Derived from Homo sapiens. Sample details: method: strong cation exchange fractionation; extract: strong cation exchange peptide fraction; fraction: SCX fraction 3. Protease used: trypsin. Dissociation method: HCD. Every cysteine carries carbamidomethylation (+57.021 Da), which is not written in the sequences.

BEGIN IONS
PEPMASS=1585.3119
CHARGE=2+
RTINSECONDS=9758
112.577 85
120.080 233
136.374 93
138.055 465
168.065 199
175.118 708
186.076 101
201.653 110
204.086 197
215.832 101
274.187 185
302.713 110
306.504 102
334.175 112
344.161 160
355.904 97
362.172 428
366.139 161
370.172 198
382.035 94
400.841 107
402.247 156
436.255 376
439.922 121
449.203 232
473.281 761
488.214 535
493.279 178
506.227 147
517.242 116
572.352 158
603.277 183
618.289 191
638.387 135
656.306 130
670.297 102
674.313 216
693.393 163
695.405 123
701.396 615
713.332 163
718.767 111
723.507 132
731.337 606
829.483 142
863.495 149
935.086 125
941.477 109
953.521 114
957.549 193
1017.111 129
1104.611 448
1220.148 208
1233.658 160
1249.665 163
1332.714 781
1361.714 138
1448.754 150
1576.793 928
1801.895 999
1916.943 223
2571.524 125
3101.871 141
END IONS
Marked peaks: 175.118 -> y1 +R; 274.187 -> y2 +V; 402.247 -> y3 +Q; 473.281 -> y4 +A; 572.352 -> y5 +V; 701.396 -> y6 +E; 829.483 -> y7 +K; 957.549 -> y8 +Q; 1104.611 -> y9 +F; 1233.658 -> y10 +E; 1332.714 -> y11 +V; 1576.793 -> y13 +ED; 1801.895 -> y15 +PQ; 1220.148 -> y21^2; 362.172 -> b3 +(+42.01)-ATF; 449.203 -> b4 +S; 506.227 -> b5 +G; 603.277 -> b6 +P; 674.313 -> b7 +A; 731.337 -> b8 +G; 941.477 -> b10 +PI; 344.161 -> b3-H2O; 488.214 -> b5-H2O; 656.306 -> b7-H2O; 713.332 -> b8-H2O; 1448.754 -> b15-NH3; 334.175 -> a3; 436.255 -> int. PAGPI; 638.387 -> int. PILSLN; 120.080 -> imm. F
Peptide matches: {"(+42.01)-ATFSGPAGPILSLNPQEDVEFQKEVAQVR": 0.99}
Modified residues: acetylation on the N-terminus
Cleavages seen: 20 of 28
Precursor neutral mass: 3168.609 Da
Order not fixed by the main ion series: A1-F3, P9-I10, L11-N14, P15-Q16, E17-D18